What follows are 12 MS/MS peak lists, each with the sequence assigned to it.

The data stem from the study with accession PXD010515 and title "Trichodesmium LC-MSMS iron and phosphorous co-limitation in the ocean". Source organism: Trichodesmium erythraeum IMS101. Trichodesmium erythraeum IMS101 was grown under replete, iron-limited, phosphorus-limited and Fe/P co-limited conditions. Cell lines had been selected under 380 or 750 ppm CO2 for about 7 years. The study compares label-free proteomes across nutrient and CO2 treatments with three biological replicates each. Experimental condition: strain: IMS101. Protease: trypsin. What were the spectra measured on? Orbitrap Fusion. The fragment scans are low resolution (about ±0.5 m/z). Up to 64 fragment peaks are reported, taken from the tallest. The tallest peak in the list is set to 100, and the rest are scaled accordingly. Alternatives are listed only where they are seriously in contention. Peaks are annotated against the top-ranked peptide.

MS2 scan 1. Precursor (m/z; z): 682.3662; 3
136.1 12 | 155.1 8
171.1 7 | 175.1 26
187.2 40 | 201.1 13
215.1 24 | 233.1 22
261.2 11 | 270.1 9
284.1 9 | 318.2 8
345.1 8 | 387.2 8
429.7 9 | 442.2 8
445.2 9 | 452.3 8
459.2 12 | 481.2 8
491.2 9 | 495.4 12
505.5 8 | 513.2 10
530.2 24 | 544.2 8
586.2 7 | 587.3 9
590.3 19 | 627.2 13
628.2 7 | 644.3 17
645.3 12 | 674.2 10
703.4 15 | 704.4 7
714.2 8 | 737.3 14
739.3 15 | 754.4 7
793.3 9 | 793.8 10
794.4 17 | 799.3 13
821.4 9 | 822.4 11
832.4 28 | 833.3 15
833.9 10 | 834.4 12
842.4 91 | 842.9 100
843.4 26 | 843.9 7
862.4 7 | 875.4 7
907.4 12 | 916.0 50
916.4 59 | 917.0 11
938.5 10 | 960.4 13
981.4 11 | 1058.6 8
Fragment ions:
- 175.1: y1 +R
- 590.3: y5
- 703.4: y6 +I
- 832.4: y7 +E
- 1058.6: y9 +IL
- 842.9: y15^2+
- 916.4: y16^2+ +F
- 215.1: b2 +TI
- 429.7: b8^2+
- 345.1: b3-NH3
- 187.2: a2
- 442.2: y4-NH3 or b4-NH3
- 459.2: y4 or b4
- 793.8: y14^2+ or b14^2+
- 704.4: y6 13C
- 833.3: y7 13C
Sequences that fit:
1. TIFPGGREEILEIMQGVR (0.99)
Chemical formula: C90H149N25O27S | Protein match: Radical SAM (Tery_4389, Q10WJ6) | Organism: Trichodesmium erythraeum

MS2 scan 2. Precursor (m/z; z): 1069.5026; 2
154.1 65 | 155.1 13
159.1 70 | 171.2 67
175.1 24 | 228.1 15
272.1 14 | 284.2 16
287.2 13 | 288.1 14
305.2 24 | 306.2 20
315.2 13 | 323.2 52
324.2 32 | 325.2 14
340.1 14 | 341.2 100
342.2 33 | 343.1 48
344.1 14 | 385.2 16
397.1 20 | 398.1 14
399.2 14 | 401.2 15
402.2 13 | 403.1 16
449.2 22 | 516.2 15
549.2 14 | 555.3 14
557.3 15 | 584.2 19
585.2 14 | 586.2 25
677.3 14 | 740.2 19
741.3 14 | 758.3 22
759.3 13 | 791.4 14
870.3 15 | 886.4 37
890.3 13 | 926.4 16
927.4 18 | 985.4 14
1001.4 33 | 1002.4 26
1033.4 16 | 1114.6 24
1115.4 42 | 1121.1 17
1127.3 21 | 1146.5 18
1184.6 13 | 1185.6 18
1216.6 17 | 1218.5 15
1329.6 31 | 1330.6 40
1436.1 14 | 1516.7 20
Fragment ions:
- 288.1: y2 +LR
- 401.2: y3 +L
- 516.2: y4 +D
- 758.3: y6 +QN
- 886.4: y7 +Q
- 1001.4: y8 +D
- 1114.6: y9 +I
- 1329.6: y11 +SQ
- 343.1: b3-H2O
- 791.4: b6-H2O
- 175.1: y1 or b2
- 159.1: W immonium
- 759.3: y6 13C
- 1002.4: y8 13C
Sequences that fit:
1. SSWFDWSQIDQQNDLLR (0.99)
Chemical formula: C95H136N26O31 | Protein match: Glycogen debranching enzyme GlgX (Tery_1895, Q114C4) | Organism: Trichodesmium erythraeum

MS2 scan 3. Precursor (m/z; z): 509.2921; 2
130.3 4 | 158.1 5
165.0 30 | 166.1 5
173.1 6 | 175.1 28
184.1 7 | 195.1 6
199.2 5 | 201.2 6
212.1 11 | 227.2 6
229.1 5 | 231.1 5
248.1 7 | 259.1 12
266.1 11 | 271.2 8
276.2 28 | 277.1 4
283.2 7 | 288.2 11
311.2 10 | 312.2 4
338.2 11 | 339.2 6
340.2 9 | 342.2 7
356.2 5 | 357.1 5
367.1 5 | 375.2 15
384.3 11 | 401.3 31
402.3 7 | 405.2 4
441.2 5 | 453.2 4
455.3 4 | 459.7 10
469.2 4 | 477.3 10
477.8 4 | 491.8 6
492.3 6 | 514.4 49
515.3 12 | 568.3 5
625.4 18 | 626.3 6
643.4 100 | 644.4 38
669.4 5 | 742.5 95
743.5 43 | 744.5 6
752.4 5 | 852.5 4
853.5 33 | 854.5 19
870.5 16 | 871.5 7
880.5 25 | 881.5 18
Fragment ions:
- 175.1: y1 +R
- 288.2: y2 +L
- 401.3: y3 +L
- 514.4: y4 +I
- 643.4: y5 +E
- 742.5: y6 +V
- 870.5: y7 +Q
- 276.2: b2 +M[Oxidation]Q
- 375.2: b3 +V
- 158.1: y1-NH3
- 271.2: y2-NH3
- 384.3: y3-NH3
- 625.4: y5-H2O
- 852.5: y7-H2O
- 853.5: y7-NH3
- 259.1: b2-NH3
- 357.1: b3-H2O
- 248.1: a2
- 402.3: y3 13C
- 515.3: y4 13C
- 644.4: y5 13C
- 743.5: y6 13C
- 854.5: y7-NH3 13C
- 871.5: y7 13C
Sequences that fit:
1. M[Oxidation]QVEILLR (0.99)
Chemical formula: C44H80N12O13S | Protein match: YlqD protein (Tery_1830, Q114I8) | Organism: Trichodesmium erythraeum

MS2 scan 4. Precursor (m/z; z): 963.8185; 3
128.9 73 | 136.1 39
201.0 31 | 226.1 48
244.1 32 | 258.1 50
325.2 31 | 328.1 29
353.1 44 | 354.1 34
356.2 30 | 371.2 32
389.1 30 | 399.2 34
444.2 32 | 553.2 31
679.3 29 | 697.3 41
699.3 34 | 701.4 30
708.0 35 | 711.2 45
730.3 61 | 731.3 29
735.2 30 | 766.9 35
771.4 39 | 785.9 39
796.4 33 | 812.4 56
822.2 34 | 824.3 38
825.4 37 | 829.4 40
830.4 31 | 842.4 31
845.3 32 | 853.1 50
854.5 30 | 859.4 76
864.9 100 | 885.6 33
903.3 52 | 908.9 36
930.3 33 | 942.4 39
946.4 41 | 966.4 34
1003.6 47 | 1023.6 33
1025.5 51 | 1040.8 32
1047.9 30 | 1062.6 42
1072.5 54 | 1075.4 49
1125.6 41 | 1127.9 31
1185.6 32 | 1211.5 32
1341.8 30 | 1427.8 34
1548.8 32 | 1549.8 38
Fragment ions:
- 812.4: y7
- 1072.5: y9 +FL
- 1185.6: y10 +L
- 1025.5: y18^2+
- 1211.5: y21^2+ +SWV
- 244.1: b2 +QD
- 942.4: b8
- 853.1: b15^2+
- 136.1: Y immonium
Sequences that fit:
1. QDKPSWVTAEVTPQHLFLNTSAYEK (0.90)
Chemical formula: C131H197N33O41 | Protein match: Dihydroorotase, multifunctional complex type (Tery_2177, Q113B6) | Organism: Trichodesmium erythraeum

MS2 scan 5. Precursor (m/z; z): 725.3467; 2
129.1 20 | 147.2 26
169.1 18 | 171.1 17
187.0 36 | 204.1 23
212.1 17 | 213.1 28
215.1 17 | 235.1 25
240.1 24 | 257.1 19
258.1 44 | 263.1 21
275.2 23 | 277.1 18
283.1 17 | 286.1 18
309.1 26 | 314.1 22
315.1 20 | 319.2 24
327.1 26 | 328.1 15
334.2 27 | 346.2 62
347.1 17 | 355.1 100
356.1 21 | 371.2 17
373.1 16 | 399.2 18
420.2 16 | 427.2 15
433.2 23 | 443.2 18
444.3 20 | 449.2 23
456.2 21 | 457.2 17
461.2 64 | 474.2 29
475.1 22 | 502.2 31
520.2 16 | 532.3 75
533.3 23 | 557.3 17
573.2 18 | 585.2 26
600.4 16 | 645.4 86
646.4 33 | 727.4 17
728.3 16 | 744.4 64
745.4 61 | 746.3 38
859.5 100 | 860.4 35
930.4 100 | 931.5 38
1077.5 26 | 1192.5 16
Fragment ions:
- 147.2: y1 +K
- 275.2: y2 +Q
- 346.2: y3 +A
- 461.2: y4 +D
- 532.3: y5 +A
- 645.4: y6 +L
- 744.4: y7 +V
- 859.5: y8 +D
- 930.4: y9 +A
- 1077.5: y10 +F
- 1192.5: y11 +D
- 187.0: b2 +EG
- 258.1: b3 +A
- 373.1: b4 +D
- 520.2: b5 +F
- 129.1: y1-H2O
- 257.1: y2-H2O
- 443.2: y4-H2O
- 727.4: y7-NH3
- 169.1: b2-H2O
- 240.1: b3-H2O
- 355.1: b4-H2O
- 502.2: b5-H2O
- 573.2: b6-H2O
- 356.1: b4-H2O 13C
- 533.3: y5 13C
- 646.4: y6 13C
- 860.4: y8 13C
- 931.5: y9 13C
Sequences that fit:
1. EGADFADVLADAQK (0.99)
Chemical formula: C62H96N16O24 | Protein match: Homoserine dehydrogenase (Tery_4567, Q10W31) | Organism: Trichodesmium erythraeum

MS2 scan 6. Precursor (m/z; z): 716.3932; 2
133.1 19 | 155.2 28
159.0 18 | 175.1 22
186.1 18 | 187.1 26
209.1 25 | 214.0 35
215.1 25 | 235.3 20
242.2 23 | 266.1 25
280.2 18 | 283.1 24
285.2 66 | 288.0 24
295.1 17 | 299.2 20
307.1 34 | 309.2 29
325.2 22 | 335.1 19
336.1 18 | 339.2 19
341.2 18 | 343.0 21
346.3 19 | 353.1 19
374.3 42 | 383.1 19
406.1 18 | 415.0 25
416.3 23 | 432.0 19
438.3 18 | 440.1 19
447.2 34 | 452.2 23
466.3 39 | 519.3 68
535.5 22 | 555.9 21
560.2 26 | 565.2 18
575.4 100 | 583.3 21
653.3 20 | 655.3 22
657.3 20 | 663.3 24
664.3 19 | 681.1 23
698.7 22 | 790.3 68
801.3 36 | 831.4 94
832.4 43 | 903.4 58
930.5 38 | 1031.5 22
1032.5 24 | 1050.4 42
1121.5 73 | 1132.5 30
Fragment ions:
- 175.1: y1 +R
- 374.3: y4 +AAG
- 560.2: y6 +AD
- 831.4: y9 +ISA
- 930.5: y10 +V
- 1031.5: y11 +T
- 1132.5: y12 +T
- 187.1: b2 +SV
- 285.2: y3-H2O
- 383.1: b4-H2O
- 583.3: b6-H2O
- 159.0: a2
- 832.4: y9 13C
Sequences that fit:
1. SVITTVISAADAAGR (0.99)
Chemical formula: C60H106N18O22 | Protein match: Phycobilisome protein (Tery_0996, Q117F0) | Organism: Trichodesmium erythraeum

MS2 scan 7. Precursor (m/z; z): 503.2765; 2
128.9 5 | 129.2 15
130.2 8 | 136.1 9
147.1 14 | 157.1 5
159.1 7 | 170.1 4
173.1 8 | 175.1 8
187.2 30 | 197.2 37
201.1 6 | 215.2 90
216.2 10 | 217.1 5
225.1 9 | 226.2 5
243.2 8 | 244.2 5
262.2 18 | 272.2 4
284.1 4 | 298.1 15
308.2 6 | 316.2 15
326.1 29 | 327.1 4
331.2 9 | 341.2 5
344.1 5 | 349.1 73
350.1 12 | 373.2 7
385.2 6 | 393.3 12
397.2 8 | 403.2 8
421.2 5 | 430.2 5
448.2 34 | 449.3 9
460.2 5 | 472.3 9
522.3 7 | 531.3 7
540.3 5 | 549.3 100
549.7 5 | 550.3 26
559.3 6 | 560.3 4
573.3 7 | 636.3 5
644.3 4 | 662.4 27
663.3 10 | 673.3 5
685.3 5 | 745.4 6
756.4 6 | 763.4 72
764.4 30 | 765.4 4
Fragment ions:
- 147.1: y1 +K
- 262.2: y2 +D
- 349.1: y3 +S
- 448.2: y4 +V
- 549.3: y5 +T
- 662.4: y6 +L
- 763.4: y7 +T
- 243.2: b2 +EI
- 344.1: b3 +T
- 129.2: y1-H2O
- 331.2: y3-H2O
- 430.2: y4-H2O
- 531.3: y5-H2O
- 644.3: y6-H2O
- 745.4: y7-H2O
- 225.1: b2-H2O
- 326.1: b3-H2O
- 540.3: b5-H2O
- 215.2: a2
- 316.2: a3
- 350.1: y3 13C
- 449.3: y4 13C
- 663.3: y6 13C
- 764.4: y7 13C
Sequences that fit:
1. EITLTVSDK (0.99)
Chemical formula: C43H76N10O17 | Protein match: ATPase AAA-2 (Tery_3380, Q10Z43) | Organism: Trichodesmium erythraeum

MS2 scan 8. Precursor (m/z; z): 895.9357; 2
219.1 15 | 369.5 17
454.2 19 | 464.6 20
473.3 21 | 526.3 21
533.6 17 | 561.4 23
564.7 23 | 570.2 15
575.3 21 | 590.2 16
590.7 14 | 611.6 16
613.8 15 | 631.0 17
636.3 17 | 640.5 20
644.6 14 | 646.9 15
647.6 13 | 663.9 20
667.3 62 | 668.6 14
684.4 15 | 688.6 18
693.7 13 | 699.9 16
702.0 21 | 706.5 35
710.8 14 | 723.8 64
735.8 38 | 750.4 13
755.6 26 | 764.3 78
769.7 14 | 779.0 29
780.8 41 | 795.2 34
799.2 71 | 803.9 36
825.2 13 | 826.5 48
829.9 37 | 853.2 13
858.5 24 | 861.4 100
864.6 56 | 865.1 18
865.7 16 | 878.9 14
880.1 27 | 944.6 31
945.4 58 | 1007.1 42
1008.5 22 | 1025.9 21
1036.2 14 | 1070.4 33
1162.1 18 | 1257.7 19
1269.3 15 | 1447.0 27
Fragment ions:
- 590.2: y5
- 1008.5: y9
- 684.4: b7
- 454.2: b5-H2O
Sequences that fit:
1. VPTSSPDVPYGTPQM[Oxidation]AK (0.90)
Chemical formula: C78H123N19O27S | Protein match: Ribulose-5-phosphate 4-epimerase and related epimerase and aldolases (Tery_4650, Q10VV4) | Organism: Trichodesmium erythraeum

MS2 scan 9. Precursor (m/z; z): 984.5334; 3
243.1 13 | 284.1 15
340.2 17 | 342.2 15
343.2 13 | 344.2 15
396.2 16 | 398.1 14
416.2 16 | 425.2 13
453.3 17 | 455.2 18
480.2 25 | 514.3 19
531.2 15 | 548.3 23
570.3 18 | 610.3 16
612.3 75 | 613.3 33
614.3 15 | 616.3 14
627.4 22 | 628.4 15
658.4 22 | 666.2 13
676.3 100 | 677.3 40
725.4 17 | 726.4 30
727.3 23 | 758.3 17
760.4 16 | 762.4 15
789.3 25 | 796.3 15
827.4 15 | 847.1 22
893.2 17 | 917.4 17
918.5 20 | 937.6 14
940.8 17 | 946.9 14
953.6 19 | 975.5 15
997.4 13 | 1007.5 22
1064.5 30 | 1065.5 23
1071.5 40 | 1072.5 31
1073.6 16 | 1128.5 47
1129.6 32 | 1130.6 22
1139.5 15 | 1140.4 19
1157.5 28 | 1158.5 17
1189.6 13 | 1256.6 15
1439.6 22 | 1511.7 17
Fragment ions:
- 480.2: y4
- 676.3: y6 +PV
- 789.3: y7 +L
- 917.4: y9 +GA
- 1071.5: y11 +PG
- 1128.5: y12 +G
- 243.1: b2 +KN
- 344.2: b3 +T
- 514.3: b5 +VA
- 627.4: b6 +I
- 726.4: b7 +V
- 827.4: b8 +T
- 1157.5: b12
- 1256.6: b13 +V
- 425.2: b4-H2O
- 610.3: b6-NH3
- 1139.5: b12-H2O
- 847.1: b18-H2O^2+
- 677.3: y6 13C
- 1072.5: y11 13C
- 1129.6: y12 13C
- 1158.5: b12 13C
Sequences that fit:
1. KNTVAIVTDGSAVLGLGNLGPGGALPVM[Oxidation]EGK (0.90)
Chemical formula: C128H219N35O42S | Protein match: Malate dehydrogenase (Oxaloacetate decarboxylating) (Tery_3983, Q10XL6) | Organism: Trichodesmium erythraeum

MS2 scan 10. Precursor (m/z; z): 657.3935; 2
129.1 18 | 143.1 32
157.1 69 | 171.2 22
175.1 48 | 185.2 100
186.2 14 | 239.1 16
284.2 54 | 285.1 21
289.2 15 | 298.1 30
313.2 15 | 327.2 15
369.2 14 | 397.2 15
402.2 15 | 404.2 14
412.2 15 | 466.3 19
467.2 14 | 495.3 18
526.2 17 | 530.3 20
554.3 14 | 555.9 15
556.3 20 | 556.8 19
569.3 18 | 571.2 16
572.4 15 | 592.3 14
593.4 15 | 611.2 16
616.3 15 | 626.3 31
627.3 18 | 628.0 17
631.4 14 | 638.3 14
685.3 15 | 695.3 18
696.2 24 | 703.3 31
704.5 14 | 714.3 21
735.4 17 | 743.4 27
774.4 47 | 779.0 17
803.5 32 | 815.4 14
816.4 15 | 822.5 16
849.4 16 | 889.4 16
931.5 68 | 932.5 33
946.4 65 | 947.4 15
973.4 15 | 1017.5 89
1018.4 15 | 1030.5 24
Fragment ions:
- 289.2: y3 +AAK
- 402.2: y4 +I
- 572.4: y6 +GL
- 803.5: y9 +GSS
- 931.5: y11 +GA
- 466.3: y11^2+
- 1030.5: y12 +V
- 185.2: b2 +AI
- 284.2: b3 +V
- 129.1: y1-H2O
- 157.1: a2
- 412.2: a5
- 932.5: y11 13C
Sequences that fit:
1. AIVVGAGSSGLIAAK (0.99)
Chemical formula: C58H104N16O18 | Protein match: 4-hydroxybenzoate brominase (decarboxylating) (Tery_3826, Q10Y04) | Organism: Trichodesmium erythraeum

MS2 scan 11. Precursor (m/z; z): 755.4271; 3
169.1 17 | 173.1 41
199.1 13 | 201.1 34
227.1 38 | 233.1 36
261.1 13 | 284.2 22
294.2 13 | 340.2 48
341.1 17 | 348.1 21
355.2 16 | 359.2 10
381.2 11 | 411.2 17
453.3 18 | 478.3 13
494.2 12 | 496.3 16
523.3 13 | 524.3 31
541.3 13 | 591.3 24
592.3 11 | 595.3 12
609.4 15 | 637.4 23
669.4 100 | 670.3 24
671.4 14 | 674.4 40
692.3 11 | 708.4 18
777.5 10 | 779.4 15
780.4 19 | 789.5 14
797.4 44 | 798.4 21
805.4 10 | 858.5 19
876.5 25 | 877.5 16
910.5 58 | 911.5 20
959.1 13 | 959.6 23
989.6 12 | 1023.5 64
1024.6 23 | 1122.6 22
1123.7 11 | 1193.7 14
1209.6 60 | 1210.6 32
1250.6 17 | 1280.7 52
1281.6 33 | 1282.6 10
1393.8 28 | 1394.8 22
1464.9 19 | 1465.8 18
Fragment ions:
- 359.2: y3 +PDK
- 669.4: y6 +PGR
- 797.4: y7 +Q
- 910.5: y8 +I
- 1023.5: y9 +L
- 1122.6: y10 +V
- 1209.6: y11 +S
- 1280.7: y12 +A
- 1393.8: y13 +L
- 1464.9: y14 +A
- 959.6: y18^2+
- 201.1: b2 +SL
- 348.1: b3 +M[Oxidation]
- 779.4: y7-H2O
- 173.1: a2
- 780.4: y15-H2O^2+ or y7-NH3
- 789.5: y15^2+ or b15-H2O^2+
- 670.3: y6 13C
- 798.4: y7 13C
- 911.5: y8 13C
- 1024.6: y9 13C
- 1123.7: y10 13C
- 1210.6: y11 13C
- 1281.6: y12 13C
- 1394.8: y13 13C
- 1465.8: y14 13C
Sequences that fit:
1. SLM[Oxidation]PEILALASVLIQPGRPDK (0.99)
Chemical formula: C101H174N26O30S | Protein match: Glycosyltransferase-like (Tery_0631, Q118K1) | Organism: Trichodesmium erythraeum

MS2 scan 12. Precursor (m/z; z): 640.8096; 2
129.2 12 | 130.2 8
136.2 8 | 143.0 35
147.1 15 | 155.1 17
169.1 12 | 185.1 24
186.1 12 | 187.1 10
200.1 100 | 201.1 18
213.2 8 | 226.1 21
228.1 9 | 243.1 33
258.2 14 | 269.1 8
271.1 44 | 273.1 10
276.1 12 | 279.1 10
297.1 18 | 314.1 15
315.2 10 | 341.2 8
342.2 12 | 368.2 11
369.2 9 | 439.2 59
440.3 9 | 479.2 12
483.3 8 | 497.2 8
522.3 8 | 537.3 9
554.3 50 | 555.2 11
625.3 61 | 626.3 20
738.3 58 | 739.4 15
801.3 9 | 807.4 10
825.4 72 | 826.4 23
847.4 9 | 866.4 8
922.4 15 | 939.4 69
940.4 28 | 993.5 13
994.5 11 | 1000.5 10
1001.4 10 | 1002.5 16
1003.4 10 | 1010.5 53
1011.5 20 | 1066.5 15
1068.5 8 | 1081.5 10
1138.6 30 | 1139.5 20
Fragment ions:
- 147.1: y1 +K
- 276.1: y2 +E
- 439.2: y3 +Y
- 554.3: y4 +D
- 625.3: y5 +A
- 738.3: y6 +L
- 825.4: y7 +S
- 939.4: y8 +N
- 1010.5: y9 +A
- 1081.5: y10 +A
- 1138.6: y11 +G
- 143.0: b2 +AA
- 200.1: b3 +G
- 271.1: b4 +A
- 342.2: b5 +A
- 129.2: y1-H2O
- 258.2: y2-H2O
- 537.3: y4-NH3
- 807.4: y7-H2O
- 922.4: y8-NH3
- 993.5: y9-NH3
- 243.1: a4
- 314.1: a5
- 136.2: Y immonium
- 440.3: y3 13C
- 555.2: y4 13C
- 626.3: y5 13C
- 739.4: y6 13C
- 826.4: y7 13C
- 940.4: y8 13C
- 994.5: y9-NH3 13C
- 1011.5: y9 13C
- 1139.5: y11 13C
Sequences that fit:
1. AAGAANSLADYEK (0.99)
Chemical formula: C54H85N15O21 | Protein match: Methyltransferase type 11 (Tery_1357, Q116A4) | Organism: Trichodesmium erythraeum